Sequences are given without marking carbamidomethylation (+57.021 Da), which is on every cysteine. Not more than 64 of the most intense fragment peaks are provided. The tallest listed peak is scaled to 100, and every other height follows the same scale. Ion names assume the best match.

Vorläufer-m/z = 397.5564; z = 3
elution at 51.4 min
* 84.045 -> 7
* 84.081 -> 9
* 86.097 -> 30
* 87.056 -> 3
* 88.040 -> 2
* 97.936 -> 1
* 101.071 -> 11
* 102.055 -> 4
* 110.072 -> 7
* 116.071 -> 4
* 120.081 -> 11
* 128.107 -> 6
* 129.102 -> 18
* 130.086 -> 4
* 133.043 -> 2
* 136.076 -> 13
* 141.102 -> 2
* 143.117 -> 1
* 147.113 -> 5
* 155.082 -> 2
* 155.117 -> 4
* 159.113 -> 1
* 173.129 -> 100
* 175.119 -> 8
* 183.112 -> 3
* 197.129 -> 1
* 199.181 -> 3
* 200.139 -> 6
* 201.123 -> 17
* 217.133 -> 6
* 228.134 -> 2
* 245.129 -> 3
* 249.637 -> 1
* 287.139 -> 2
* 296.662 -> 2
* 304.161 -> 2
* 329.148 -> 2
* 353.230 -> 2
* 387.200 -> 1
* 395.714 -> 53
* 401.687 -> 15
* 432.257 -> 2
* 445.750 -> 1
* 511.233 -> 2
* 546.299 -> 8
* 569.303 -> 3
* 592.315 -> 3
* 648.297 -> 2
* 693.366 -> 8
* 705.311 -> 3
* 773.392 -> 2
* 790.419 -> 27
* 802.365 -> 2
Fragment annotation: 175.12 [y1+ +R], 304.16 [y2+ +E], 432.26 [y3+ +K], 546.30 [y4+ +N], 693.37 [y5+ +F], 790.42 [y6+ +P], 395.71 [y6++], 201.12 [b2+ +TV], 773.39 [y6-NH3+], 387.20 [y6-NH3++], 183.11 [b2-H2O+], 173.13 [a2+], 197.13 [internal VP], 217.13 [internal PF-CO], 245.13 [internal PF], 84.05 [immonium E-H2O], 84.08 [immonium K-NH3], 87.06 [immonium N], 102.06 [immonium E], 120.08 [immonium F]
Shortlist: {"TVTVPFNKER": 0.99}
Cleavages seen: 7 of 9; Residues the ladder does not order: T1-V2, T3-V4

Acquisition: Sample species: Nematostella vectensis. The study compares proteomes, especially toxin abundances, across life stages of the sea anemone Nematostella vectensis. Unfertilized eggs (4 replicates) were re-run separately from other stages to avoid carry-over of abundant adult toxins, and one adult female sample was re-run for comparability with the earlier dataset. Protease used: trypsin. How were the spectra acquired? On Q Exactive, using HCD.